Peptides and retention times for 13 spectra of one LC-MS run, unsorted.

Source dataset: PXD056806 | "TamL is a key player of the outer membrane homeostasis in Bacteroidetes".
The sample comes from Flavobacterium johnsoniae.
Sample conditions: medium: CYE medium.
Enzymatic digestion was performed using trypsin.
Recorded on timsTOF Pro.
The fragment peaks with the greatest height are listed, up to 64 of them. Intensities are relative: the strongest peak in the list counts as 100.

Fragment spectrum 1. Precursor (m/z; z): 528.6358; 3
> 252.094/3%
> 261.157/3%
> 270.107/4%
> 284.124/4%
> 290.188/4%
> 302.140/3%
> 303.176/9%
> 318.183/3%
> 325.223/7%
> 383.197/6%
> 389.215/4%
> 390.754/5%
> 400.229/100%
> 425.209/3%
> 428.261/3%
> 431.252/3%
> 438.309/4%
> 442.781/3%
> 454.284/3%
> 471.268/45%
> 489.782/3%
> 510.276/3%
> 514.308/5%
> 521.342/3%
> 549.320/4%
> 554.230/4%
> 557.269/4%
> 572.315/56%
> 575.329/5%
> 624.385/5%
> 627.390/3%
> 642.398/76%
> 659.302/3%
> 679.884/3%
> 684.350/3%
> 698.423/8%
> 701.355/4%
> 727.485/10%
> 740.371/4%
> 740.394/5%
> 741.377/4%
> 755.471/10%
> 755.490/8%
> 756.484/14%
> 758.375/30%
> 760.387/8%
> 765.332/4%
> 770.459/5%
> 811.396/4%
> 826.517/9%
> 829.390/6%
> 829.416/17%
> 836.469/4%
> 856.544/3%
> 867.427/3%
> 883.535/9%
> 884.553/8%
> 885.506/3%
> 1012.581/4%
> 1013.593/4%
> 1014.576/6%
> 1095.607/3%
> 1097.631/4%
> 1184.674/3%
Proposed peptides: {"KPVIGFIAGETAPAGR": "99%"}
Peak annotations: 303.176 [y3 +AGR]; 400.229 [y4 +P]; 471.268 [y5 +A]; 572.315 [y6 +T]; 701.355 [y7 +E]; 758.375 [y8 +G]; 829.416 [y9 +A]; 679.884 [y14 2+]; 325.223 [b3 +KPV]; 438.309 [b4 +I]; 642.398 [b6 +GF]; 755.490 [b7 +I]; 826.517 [b8 +A]; 883.535 [b9 +G]; 1012.581 [b10 +E]; 1184.674 [b12 +TA]; 383.197 [y4-NH3]; 740.371 [y8-H2O]; 811.396 [y9-H2O]; 624.385 [b6-H2O]; 1095.607 [b11-H2O]; 727.485 [a7]; 318.183 [internal IGF]; 389.215 [internal GFIA]; 627.390 [internal PVIGFI]; 1013.593 [b10 M+1]
Recorded at 53.2 min

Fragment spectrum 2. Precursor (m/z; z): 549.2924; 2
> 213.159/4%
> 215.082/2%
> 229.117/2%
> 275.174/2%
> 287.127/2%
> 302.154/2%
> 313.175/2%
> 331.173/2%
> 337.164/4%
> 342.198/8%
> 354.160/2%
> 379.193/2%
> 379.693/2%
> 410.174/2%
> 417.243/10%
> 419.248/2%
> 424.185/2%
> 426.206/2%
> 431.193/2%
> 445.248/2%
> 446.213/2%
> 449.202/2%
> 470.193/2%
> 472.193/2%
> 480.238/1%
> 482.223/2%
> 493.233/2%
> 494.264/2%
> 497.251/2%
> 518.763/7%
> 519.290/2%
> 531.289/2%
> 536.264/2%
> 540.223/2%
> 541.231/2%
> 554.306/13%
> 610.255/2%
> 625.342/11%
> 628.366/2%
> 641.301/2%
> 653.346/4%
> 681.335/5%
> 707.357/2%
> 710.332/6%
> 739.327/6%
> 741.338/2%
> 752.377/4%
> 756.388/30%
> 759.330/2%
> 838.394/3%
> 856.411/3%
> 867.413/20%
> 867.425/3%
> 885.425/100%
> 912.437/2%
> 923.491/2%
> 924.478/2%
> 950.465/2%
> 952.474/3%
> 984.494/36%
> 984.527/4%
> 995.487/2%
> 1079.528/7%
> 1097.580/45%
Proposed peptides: {"IVEMAHAAGAK": "99%"}
Peak annotations: 275.174 [y3 +GAK]; 417.243 [y5 +AA]; 554.306 [y6 +H]; 625.342 [y7 +A]; 313.175 [y7 2+]; 756.388 [y8 +M]; 885.425 [y9 +E]; 984.494 [y10 +V]; 213.159 [b2 +IV]; 342.198 [b3 +E]; 681.335 [b6 +MAH]; 752.377 [b7 +A]; 867.413 [y9-H2O]; 653.346 [a6]; 1097.580 [precursor]; 229.117 [internal VE]; 337.164 [internal HAAG]
Recorded at 13.6 min

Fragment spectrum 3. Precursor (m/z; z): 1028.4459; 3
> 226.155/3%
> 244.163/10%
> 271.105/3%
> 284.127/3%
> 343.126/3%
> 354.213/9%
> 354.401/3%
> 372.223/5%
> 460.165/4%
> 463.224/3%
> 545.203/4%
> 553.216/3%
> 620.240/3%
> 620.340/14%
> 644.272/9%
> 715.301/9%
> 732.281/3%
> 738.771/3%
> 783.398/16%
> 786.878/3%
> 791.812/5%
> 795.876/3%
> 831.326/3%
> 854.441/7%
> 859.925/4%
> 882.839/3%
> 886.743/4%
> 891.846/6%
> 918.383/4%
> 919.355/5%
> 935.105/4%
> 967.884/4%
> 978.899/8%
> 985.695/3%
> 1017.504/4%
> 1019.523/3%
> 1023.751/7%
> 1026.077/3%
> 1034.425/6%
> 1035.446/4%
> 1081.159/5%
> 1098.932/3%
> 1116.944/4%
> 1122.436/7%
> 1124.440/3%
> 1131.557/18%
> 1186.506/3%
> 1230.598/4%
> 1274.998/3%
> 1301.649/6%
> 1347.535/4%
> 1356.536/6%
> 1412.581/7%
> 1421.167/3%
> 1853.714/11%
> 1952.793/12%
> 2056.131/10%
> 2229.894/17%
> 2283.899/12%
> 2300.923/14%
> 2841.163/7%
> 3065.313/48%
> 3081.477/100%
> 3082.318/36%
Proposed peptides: {"HDYEVADYEDEQSNSAVNYAYTFQPK": "99%"}
Peak annotations: 244.163 [y2 +PK]; 372.223 [y3 +Q]; 620.340 [y5 +TF]; 783.398 [y6 +Y]; 854.441 [y7 +A]; 1017.504 [y8 +Y]; 1131.557 [y9 +N]; 1230.598 [y10 +V]; 1301.649 [y11 +A]; 545.203 [b4]; 644.272 [b5 +V]; 715.301 [b6 +A]; 1122.436 [b9 +DYE]; 891.846 [b15 2+]; 1853.714 [b16 +A]; 1952.793 [b17 +V]; 2229.894 [b19 +NY]; 2300.923 [b20 +A]; 1356.536 [b23 2+ +YTF]; 226.155 [y2-H2O]; 354.213 [y3-H2O]; 786.878 [y14-NH3 2+]; 738.771 [b12-H2O 2+]; 882.839 [b15-H2O 2+]; 967.884 [b17-H2O 2+]; 2283.899 [b20-NH3]; 1347.535 [b23-H2O 2+]; 460.165 [internal DEQS]
Recorded at 63.0 min

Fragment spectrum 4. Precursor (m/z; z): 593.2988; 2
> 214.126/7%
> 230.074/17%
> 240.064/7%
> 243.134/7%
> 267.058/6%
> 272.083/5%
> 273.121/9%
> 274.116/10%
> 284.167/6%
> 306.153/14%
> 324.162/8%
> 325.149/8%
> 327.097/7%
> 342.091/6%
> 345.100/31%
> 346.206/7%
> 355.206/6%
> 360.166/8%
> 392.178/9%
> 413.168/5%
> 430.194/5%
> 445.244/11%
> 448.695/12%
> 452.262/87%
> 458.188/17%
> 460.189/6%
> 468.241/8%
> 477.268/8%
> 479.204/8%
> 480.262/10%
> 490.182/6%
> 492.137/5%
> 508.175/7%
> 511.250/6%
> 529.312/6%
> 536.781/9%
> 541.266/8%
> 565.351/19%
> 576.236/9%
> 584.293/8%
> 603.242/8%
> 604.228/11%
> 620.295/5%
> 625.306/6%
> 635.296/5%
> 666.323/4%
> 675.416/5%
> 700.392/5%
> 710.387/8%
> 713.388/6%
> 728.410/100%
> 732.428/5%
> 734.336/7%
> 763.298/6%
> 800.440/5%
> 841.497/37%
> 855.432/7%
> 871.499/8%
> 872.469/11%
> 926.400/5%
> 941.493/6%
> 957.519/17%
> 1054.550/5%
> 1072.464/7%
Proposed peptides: {"NDDIYIPAHK": "99%"}
Peak annotations: 284.167 [y2 +HK]; 355.206 [y3 +A]; 452.262 [y4 +P]; 565.351 [y5 +I]; 728.410 [y6 +Y]; 841.497 [y7 +I]; 230.074 [b2 +ND]; 345.100 [b3 +D]; 458.188 [b4 +I]; 734.336 [b6 +YI]; 327.097 [b3-H2O]; 603.242 [b5-H2O]; 604.228 [b5-NH3]; 511.250 [b9-H2O 2+]; 430.194 [a4]; 584.293 [precursor-H2O 2+]; 445.244 [internal YIPA]
Recorded at 28.0 min

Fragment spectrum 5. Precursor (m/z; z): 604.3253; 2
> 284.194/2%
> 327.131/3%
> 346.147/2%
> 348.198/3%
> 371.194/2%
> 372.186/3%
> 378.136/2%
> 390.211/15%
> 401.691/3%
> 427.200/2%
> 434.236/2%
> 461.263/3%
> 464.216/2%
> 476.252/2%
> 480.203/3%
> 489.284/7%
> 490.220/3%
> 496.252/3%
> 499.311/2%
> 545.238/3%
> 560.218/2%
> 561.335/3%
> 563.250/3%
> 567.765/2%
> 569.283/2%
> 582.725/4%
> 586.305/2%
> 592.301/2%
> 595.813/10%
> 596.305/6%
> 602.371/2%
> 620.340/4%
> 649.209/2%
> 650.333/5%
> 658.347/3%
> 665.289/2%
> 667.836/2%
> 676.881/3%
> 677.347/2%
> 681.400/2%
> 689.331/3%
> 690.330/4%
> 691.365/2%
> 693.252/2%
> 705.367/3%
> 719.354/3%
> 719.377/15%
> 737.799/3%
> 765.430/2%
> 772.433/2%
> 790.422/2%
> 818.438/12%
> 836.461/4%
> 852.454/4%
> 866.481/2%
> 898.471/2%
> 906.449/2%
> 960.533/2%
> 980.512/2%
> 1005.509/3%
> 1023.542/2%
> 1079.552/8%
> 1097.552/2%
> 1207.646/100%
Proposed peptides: {"KGADYIAVWGK": "99%"}
Peak annotations: 390.211 [y3 +WGK]; 489.284 [y4 +V]; 836.461 [y7 +YIA]; 476.252 [y8 2+ +D]; 1079.552 [y10 +GA]; 372.186 [b4]; 719.377 [b7 +YIA]; 818.438 [b8 +V]; 1005.509 [y9-NH3]; 595.813 [precursor-NH3 2+]; 1207.646 [precursor]
Recorded at 48.5 min

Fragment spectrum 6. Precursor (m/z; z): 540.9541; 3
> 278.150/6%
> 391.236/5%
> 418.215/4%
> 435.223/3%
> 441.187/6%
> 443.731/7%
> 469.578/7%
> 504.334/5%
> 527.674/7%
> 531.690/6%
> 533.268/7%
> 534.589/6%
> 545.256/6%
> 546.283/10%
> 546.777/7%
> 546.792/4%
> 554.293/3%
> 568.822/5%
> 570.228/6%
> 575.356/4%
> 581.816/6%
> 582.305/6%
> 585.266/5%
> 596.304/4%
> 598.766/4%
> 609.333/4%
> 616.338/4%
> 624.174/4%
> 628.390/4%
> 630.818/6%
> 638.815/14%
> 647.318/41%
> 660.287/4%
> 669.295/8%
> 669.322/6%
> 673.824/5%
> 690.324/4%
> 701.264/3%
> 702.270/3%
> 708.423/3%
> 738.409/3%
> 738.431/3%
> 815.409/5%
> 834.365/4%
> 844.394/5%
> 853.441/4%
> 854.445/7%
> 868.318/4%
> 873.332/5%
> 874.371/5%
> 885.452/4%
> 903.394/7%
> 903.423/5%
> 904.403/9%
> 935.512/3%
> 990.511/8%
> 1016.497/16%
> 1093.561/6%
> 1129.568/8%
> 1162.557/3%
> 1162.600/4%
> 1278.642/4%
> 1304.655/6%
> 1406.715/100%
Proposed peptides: {"TIIMATHDYALLMK": "99%"}
Peak annotations: 278.150 [y2 +MK]; 391.236 [y3 +L]; 575.356 [y5 +AL]; 738.431 [y6 +Y]; 853.441 [y7 +D]; 990.511 [y8 +H]; 546.283 [y9 2+ +T]; 1162.600 [y10 +A]; 647.318 [y11 2+ +M]; 1406.715 [y12 +I]; 469.578 [y12 3+]; 418.215 [y7-H2O 2+]; 638.815 [y11-NH3 2+]
Recorded at 67.6 min

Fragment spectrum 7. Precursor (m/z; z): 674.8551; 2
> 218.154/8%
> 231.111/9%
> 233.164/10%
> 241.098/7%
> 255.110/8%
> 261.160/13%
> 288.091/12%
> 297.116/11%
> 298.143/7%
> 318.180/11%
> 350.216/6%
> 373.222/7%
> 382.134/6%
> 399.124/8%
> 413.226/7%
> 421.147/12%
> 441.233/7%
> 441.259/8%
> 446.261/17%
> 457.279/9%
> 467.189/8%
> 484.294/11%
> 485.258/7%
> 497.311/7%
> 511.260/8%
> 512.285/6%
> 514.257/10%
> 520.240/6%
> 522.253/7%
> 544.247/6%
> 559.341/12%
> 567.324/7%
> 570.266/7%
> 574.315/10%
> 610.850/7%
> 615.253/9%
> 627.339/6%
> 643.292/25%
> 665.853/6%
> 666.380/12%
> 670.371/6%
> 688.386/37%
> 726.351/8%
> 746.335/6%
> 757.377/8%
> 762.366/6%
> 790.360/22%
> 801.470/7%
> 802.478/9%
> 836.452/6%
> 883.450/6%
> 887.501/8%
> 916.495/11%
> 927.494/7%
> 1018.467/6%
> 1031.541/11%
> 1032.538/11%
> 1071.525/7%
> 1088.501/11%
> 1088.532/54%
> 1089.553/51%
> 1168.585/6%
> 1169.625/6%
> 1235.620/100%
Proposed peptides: {"IFGDDLEILDAK": "99%"}
Peak annotations: 218.154 [y2 +AK]; 446.261 [y4 +LD]; 559.341 [y5 +I]; 688.386 [y6 +E]; 801.470 [y7 +L]; 916.495 [y8 +D]; 1031.541 [y9 +D]; 1088.532 [y10 +G]; 1235.620 [y11 +F]; 261.160 [b2 +IF]; 318.180 [b3 +G]; 790.360 [b7]; 670.371 [y6-H2O]; 1071.525 [y10-NH3]; 233.164 [a2]; 762.366 [a7]; 665.853 [precursor-H2O 2+]; 1032.538 [y9 M+1]
Recorded at 74.2 min

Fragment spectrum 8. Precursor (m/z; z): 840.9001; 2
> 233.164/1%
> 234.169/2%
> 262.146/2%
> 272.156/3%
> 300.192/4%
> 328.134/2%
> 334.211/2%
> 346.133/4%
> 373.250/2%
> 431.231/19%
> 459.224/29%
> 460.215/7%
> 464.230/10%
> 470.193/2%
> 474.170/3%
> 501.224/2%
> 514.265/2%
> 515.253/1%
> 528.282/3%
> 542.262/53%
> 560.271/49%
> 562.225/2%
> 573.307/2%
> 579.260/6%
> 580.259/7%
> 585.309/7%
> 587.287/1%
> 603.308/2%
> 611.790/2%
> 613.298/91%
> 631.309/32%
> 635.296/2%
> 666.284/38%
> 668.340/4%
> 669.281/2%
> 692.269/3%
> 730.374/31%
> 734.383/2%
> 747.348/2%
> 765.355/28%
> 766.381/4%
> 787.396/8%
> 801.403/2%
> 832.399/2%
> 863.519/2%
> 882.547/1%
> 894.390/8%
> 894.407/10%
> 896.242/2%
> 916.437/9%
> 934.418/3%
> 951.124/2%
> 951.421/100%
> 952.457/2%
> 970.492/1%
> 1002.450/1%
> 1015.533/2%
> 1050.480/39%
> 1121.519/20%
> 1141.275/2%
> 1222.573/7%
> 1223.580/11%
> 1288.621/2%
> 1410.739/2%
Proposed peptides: {"(pyro)-QSFITAVGEVSDAMSR": "99%"}
Peak annotations: 464.230 [y4]; 579.260 [y5 +D]; 666.284 [y6 +S]; 765.355 [y7 +V]; 894.407 [y8 +E]; 951.421 [y9 +G]; 1050.480 [y10 +V]; 1121.519 [y11 +A]; 1222.573 [y12 +T]; 611.790 [y12 2+]; 668.340 [y13 2+ +I]; 459.224 [b4]; 560.271 [b5 +T]; 631.309 [b6 +A]; 730.374 [b7 +V]; 787.396 [b8 +G]; 916.437 [b9 +E]; 1288.621 [b13]; 562.225 [y5-NH3]; 747.348 [y7-H2O]; 328.134 [b3-H2O]; 542.262 [b5-H2O]; 613.298 [b6-H2O]; 431.231 [a4]; 832.399 [precursor-NH3 2+]
Recorded at 80.6 min

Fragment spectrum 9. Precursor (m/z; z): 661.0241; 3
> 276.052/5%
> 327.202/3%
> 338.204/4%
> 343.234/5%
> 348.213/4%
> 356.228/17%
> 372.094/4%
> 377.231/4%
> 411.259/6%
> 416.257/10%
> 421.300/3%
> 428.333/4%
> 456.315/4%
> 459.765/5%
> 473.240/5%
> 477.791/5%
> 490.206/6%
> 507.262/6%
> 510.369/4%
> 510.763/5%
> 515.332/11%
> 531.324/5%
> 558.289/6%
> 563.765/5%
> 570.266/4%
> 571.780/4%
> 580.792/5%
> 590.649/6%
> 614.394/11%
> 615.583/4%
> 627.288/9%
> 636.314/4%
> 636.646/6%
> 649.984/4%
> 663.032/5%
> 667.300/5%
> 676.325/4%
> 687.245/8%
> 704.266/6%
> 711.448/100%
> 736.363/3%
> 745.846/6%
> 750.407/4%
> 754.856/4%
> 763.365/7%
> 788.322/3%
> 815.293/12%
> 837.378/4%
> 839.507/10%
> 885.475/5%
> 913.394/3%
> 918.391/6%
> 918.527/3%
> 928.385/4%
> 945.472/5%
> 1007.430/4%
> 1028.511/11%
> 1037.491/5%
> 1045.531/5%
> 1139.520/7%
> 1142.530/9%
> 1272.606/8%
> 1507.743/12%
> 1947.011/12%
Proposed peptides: {"KITLPAEC(cam)DNQPVVQIR": "99%"}
Peak annotations: 416.257 [y3 +QIR]; 515.332 [y4 +V]; 614.394 [y5 +V]; 711.448 [y6 +P]; 356.228 [y6 2+]; 839.507 [y7 +Q]; 763.365 [y13 2+]; 343.234 [b3 +KIT]; 456.315 [b4 +L]; 377.231 [b7 2+ +PAE]; 1028.511 [b9 +C(cam)D]; 1142.530 [b10 +N]; 571.780 [b10 2+]; 1507.743 [y13-H2O]; 754.856 [y13-NH3 2+]; 627.288 [b11-NH3 2+]; 327.202 [internal VVQ]
Recorded at 56.1 min

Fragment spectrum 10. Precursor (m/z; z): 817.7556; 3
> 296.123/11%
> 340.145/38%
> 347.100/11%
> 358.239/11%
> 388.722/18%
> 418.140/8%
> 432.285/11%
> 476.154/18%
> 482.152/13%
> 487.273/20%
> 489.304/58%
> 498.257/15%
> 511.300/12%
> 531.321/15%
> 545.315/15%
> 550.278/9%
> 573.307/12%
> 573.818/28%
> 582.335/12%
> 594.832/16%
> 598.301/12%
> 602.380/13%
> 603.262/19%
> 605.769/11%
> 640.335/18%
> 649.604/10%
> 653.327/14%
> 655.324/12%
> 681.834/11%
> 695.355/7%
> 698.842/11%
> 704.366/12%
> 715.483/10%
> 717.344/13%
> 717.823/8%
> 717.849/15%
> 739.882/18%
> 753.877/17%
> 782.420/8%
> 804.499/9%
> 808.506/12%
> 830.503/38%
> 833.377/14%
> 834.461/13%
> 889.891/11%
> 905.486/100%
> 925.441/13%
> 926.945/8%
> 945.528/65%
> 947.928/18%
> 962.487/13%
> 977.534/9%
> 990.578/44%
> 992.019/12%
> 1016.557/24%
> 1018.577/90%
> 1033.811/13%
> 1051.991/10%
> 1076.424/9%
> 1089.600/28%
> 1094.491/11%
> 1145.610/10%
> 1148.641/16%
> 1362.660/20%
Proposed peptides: {"AMHIPIIELAGC(cam)EADDLIGTIAK": "99%"}
Peak annotations: 432.285 [y4]; 489.304 [y5 +G]; 602.380 [y6 +I]; 715.483 [y7 +L]; 358.239 [y7 2+]; 830.503 [y8 +D]; 945.528 [y9 +D]; 1016.557 [y10 +A]; 1145.610 [y11 +E]; 573.307 [y11 2+]; 653.327 [y12 2+ +C(cam)]; 1362.660 [y13 +G]; 681.834 [y13 2+]; 717.344 [y14 2+ +A]; 340.145 [b3 +AMH]; 550.278 [b5 +IP]; 388.722 [b7 2+ +II]; 905.486 [b8 +E]; 1018.577 [b9 +L]; 1089.600 [b10 +A]; 545.315 [b10 2+]; 573.818 [b11 2+ +G]; 753.877 [b14 2+ +C(cam)EA]; 925.441 [b17 2+ +DDL]; 990.578 [a9]; 347.100 [internal GC(cam)E]; 418.140 [internal AGC(cam)E]; 717.849 [y14 2+ M+1]
Recorded at 85.3 min

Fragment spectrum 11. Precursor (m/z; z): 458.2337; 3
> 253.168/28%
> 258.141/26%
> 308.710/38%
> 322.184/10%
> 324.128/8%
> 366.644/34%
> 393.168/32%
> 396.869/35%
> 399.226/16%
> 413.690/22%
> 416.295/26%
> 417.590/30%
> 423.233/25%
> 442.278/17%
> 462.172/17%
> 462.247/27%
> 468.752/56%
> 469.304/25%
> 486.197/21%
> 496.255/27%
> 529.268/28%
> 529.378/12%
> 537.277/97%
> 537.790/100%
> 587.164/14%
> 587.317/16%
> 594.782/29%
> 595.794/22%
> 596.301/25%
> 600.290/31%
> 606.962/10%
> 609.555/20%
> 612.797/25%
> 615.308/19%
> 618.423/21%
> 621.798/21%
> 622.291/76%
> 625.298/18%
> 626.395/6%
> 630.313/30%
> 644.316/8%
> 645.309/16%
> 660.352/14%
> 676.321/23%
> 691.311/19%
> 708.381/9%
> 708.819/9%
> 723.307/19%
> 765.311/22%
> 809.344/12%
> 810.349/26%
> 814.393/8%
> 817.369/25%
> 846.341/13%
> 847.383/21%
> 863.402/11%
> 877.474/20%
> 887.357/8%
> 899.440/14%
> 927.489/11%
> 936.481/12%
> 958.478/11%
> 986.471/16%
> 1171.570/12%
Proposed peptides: {"IADHIDRETFR": "90%"}
Peak annotations: 322.184 [y2 +FR]; 423.233 [y3 +T]; 708.381 [y5 +RE]; 936.481 [y7 +ID]; 468.752 [y7 2+]; 537.277 [y8 2+ +H]; 594.782 [y9 2+ +D]; 630.313 [y10 2+ +A]; 1171.570 [y9-NH3]; 621.798 [y10-NH3 2+]; 324.128 [internal ADH]
Recorded at 23.3 min

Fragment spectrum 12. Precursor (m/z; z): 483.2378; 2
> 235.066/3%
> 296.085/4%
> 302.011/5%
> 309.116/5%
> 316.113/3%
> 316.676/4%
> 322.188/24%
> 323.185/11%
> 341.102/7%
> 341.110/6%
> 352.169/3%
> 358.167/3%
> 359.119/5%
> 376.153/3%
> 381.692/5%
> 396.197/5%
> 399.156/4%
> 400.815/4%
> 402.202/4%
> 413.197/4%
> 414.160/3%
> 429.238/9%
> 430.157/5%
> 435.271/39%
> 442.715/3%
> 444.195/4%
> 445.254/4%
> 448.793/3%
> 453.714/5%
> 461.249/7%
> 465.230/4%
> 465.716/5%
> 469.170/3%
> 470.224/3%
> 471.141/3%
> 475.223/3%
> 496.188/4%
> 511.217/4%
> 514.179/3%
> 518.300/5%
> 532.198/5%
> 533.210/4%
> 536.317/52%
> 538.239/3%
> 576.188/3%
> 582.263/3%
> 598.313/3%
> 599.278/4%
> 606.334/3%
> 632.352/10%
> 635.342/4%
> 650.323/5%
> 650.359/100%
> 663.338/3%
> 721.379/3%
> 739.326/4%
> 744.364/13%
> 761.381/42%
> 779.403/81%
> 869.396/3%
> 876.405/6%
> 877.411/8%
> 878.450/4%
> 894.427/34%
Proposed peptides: {"ADENTIFR": "99%"}
Peak annotations: 322.188 [y2 +FR]; 435.271 [y3 +I]; 536.317 [y4 +T]; 650.359 [y5 +N]; 779.403 [y6 +E]; 894.427 [y7 +D]; 316.113 [b3 +ADE]; 430.157 [b4 +N]; 518.300 [y4-H2O]; 632.352 [y5-H2O]; 316.676 [y5-H2O 2+]; 381.692 [y6-NH3 2+]; 877.411 [y7-NH3]; 514.179 [b5-NH3]; 341.110 [internal DEN-H2O]; 359.119 [internal DEN]
Recorded at 30.0 min

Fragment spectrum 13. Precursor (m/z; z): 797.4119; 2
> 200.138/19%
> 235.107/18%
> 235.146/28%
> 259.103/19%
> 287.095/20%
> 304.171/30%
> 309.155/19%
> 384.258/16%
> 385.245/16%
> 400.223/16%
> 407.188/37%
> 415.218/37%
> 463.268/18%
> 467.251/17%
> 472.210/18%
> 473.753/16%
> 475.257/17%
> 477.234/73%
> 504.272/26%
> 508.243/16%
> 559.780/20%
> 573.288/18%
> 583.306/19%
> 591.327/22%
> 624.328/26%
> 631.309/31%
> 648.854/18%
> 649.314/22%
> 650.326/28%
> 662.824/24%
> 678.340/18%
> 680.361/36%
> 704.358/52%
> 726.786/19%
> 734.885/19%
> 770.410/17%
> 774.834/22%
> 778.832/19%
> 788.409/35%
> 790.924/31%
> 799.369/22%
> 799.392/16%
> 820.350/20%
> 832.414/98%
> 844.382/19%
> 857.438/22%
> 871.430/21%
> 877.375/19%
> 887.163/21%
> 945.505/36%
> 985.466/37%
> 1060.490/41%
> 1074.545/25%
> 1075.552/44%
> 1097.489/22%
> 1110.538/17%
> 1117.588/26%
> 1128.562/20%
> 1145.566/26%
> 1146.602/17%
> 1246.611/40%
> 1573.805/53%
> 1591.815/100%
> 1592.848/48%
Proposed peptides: {"YALTAEIQNLSNEK": "99%"}
Peak annotations: 477.234 [y4]; 704.358 [y6 +NL]; 832.414 [y7 +Q]; 945.505 [y8 +I]; 1074.545 [y9 +E]; 1145.566 [y10 +A]; 573.288 [y10 2+]; 1246.611 [y11 +T]; 680.361 [y12 2+ +L]; 235.107 [b2 +YA]; 649.314 [b6]; 1117.588 [b10]; 1128.562 [y10-NH3]; 631.309 [b6-H2O]; 788.409 [precursor-H2O 2+]; 415.218 [internal LTAE]
Recorded at 64.8 min